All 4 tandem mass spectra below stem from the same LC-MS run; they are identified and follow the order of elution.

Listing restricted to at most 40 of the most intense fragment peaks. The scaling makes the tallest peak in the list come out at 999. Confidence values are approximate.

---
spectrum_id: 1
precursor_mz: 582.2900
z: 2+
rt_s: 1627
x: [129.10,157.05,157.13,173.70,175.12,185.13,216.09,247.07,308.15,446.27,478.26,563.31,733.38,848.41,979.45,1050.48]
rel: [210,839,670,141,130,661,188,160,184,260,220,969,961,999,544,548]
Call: IAMDGTEGLTR - near certain
Mods: none; Formula: C47H82N14O18S; Calculated monoisotopic mass: 1162.5652 Da; Measured neutral mass: 1162.565 Da
Identified fragments:
| m/z | ion |
|---|---|
| 175.12 | y1 |
| 446.27 | y4 |
| 733.38 | y7 |
| 848.41 | y8 |
| 979.45 | y9 |
| 1050.48 | y10 |
| 185.13 | b2 |
| 157.13 | a2 |
| 247.07 | internal-MD |

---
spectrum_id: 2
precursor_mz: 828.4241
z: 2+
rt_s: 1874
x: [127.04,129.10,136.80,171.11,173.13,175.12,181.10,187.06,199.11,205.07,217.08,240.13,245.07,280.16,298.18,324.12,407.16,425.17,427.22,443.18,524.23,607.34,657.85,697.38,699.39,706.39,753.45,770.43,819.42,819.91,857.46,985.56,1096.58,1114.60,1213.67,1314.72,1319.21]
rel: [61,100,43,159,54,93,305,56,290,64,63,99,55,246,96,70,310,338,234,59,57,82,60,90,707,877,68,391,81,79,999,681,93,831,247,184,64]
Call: EDPTVEKSAPWGLAR - near certain
Mods: none; Formula: C73H114N20O24; Calculated monoisotopic mass: 1654.8315 Da; Measured neutral mass: 1654.834 Da
Identified fragments:
| m/z | ion |
|---|---|
| 175.12 | y1 |
| 699.39 | y6 |
| 770.43 | y7 |
| 857.46 | y8 |
| 985.56 | y9 |
| 1114.60 | y10 |
| 1213.67 | y11 |
| 607.34 | y11++ |
| 1314.72 | y12 |
| 657.85 | y12++ |
| 706.39 | y13++ |
| 245.07 | b2 |
| 443.18 | b4 |
| 1096.58 | y10-H2O |
| 697.38 | y13-H2O++ |
| 324.12 | b3-H2O |
| 425.17 | b4-H2O |
| 524.23 | b5-H2O |
| 217.08 | a2 |
| 819.42 | precursor-H2O++ |
| 819.91 | precursor-NH3++ |
| 171.11 | internal-GL |
| 181.10 | internal-PT-H2O |
| 199.11 | internal-PT |
| 280.16 | internal-PTV-H2O |
| 298.18 | internal-PTV |
| 427.22 | internal-PTVE |

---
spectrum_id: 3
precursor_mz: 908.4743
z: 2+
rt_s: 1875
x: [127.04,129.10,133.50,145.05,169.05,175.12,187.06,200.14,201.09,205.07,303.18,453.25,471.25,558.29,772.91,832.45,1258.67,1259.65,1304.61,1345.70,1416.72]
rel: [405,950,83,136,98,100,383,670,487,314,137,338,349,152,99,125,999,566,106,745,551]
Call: AEAKASPTEVSSILEQR - near certain
Mods: none; Formula: C76H130N22O29; Calculated monoisotopic mass: 1814.9374 Da; Measured neutral mass: 1814.934 Da
Identified fragments:
| m/z | ion |
|---|---|
| 175.12 | y1 |
| 303.18 | y2 |
| 832.45 | y7 |
| 1258.67 | y11 |
| 1345.70 | y12 |
| 1416.72 | y13 |
| 772.91 | y14++ |
| 201.09 | b2 |
| 471.25 | b5 |
| 558.29 | b6 |
| 453.25 | b5-H2O |
| 200.14 | internal-AK |

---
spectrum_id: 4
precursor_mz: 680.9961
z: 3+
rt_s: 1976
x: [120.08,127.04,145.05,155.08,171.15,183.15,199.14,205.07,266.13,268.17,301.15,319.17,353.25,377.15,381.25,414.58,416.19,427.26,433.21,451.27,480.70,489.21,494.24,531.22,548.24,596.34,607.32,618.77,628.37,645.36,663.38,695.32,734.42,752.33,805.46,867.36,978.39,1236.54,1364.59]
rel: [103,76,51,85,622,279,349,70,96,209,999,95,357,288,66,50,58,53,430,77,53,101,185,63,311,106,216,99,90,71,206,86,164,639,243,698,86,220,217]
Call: VVIDLHGAPGSQN(deam)GFDNSGR - near certain
Mods: deamidation on N13; Formula: C86H133N27O31; Calculated monoisotopic mass: 2039.9661 Da; Measured neutral mass: 2039.966 Da
Identified fragments:
| m/z | ion |
|---|---|
| 319.17 | y3 |
| 433.21 | y4 |
| 548.24 | y5 |
| 695.32 | y6 |
| 752.33 | y7 |
| 867.36 | y8 |
| 1236.54 | y12 |
| 618.77 | y12++ |
| 1364.59 | y14 |
| 199.14 | b2 |
| 427.26 | b4 |
| 734.42 | b7 |
| 805.46 | b8 |
| 416.19 | y4-NH3 |
| 531.22 | y5-NH3 |
| 978.39 | y9-NH3 |
| 489.21 | y9-H2O++ |
| 171.15 | a2 |
| 155.08 | internal-PG |
| 266.13 | internal-HGA |
| 377.15 | internal-FDN |
| 120.08 | immonium F |

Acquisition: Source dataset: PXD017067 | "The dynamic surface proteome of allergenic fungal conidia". The sample: material: resting conidia. For digestion, trypsin was used. Instrument of acquisition: Q Exactive.